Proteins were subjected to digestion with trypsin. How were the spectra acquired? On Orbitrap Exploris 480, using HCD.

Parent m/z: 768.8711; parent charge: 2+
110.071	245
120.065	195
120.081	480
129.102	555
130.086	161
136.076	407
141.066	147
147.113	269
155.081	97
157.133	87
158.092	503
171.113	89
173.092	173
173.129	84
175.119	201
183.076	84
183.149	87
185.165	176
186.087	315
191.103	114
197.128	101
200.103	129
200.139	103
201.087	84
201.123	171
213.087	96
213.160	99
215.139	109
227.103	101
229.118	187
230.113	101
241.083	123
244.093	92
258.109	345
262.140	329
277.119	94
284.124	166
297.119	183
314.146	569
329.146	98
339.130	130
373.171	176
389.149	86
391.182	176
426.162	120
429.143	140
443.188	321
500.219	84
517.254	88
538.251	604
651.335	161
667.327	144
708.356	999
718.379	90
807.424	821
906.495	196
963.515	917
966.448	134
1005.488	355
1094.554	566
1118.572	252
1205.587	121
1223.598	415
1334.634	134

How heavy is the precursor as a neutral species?
Take the m/z, subtract 1.00728, multiply what remains by 2, and you get 1535.728 Da.

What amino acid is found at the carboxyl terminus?
K, lysine.

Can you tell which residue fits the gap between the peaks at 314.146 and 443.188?
Gap 129.042: glutamate (E), residue mass 129.043.

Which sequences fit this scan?
NAQEMGVVGLFEDK
Match probability: 0.99
Also possible: n/a

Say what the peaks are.
y1: 147.11
y2: 262.14
y3: 391.18
y4: 538.25
y5: 651.34
y6: 708.36
y7: 807.42
y8: 906.50
y9: 963.52
y10: 1094.55
y11: 1223.60
b2: 186.09
b3: 314.15
b4: 443.19
y1-H2O: 129.10
y1-NH3: 130.09
y3-H2O: 373.17
y11-H2O: 1205.59
y12-NH3: 1334.63
y12-H2O++: 667.33
b3-NH3: 297.12
b4-NH3: 426.16
a2: 158.09
int. GL: 171.11
int. AQ: 200.10
int. QE-CO: 230.11
int. QE: 258.11
int. FE: 277.12
int. AQE: 329.15
int. QEM: 389.15
imm. F: 120.08

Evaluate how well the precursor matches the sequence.
That is an error of -0.9 ppm, since the calculated m/z is 768.8718.

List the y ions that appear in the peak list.
y1, y2, y3, y4, y5, y6, y7, y8, y9, y10 and y11.